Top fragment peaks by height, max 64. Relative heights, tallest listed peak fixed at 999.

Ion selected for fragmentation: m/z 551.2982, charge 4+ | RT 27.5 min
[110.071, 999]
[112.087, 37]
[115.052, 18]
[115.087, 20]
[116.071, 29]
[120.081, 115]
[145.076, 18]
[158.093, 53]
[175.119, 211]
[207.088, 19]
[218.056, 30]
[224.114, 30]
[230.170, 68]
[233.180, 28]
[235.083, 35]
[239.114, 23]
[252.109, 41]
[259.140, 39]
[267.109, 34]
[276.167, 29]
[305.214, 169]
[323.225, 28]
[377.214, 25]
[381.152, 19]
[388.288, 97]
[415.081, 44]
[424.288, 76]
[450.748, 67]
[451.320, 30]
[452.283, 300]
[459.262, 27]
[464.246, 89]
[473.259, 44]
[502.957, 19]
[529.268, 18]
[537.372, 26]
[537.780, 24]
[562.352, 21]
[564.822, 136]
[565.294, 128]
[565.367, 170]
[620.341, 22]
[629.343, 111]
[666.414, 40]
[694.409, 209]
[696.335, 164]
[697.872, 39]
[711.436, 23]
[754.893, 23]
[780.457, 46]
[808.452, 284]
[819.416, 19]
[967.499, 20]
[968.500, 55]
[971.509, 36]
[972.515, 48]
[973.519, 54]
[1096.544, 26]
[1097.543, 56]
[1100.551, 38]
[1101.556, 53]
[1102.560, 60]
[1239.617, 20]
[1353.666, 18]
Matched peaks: 110.071: imm. H, 112.087: imm. R-NH3, 120.081: imm. F, 158.093: y1-NH3, 175.119: y1, 224.114: y4-NH3(2+), 239.114: internal HE-CO, 252.109: internal NH, 259.140: y2-NH3, 267.109: internal HE, 276.167: y2, 305.214: whole tag, 377.214: y3, 381.152: internal ENH, 424.288: a1, 452.283: b1, 464.246: y4, 473.259: b5(2+), 502.957: b7(3+), 529.268: b6-NH3(2+), 537.372: a2, 537.780: b6(2+), 562.352: internal EK[TMTpro], 564.822: y7(2+), 565.294: y5, 565.367: b2, 620.341: y8-H2O(2+), 629.343: y8(2+), 666.414: a3, 694.409: b3, 696.335: y6, 697.872: y9(2+), 754.893: y10(2+), 780.457: a4, 808.452: b4, 819.416: y11(2+)
Leading candidate: [TMTpro]-FLENHEK[TMTpro]MTSTTR
Certainty: 99%
Mods: a TMTpro tag on the N-terminus and a TMTpro tag on K7; Theoretical neutral mass: 2201.1760 Da; Share of listed intensity explained: 78%; Source protein: Pre-mRNA-processing factor 40 homolog A (PRPF40A, O75400); Residues: 470-482; Protein's organism: Homo sapiens

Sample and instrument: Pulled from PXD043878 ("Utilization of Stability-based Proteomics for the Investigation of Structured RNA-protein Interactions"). This one is from Homo sapiens. Protease used: trypsin. Acquisition details: instrument Orbitrap Exploris 480, fragmentation HCD.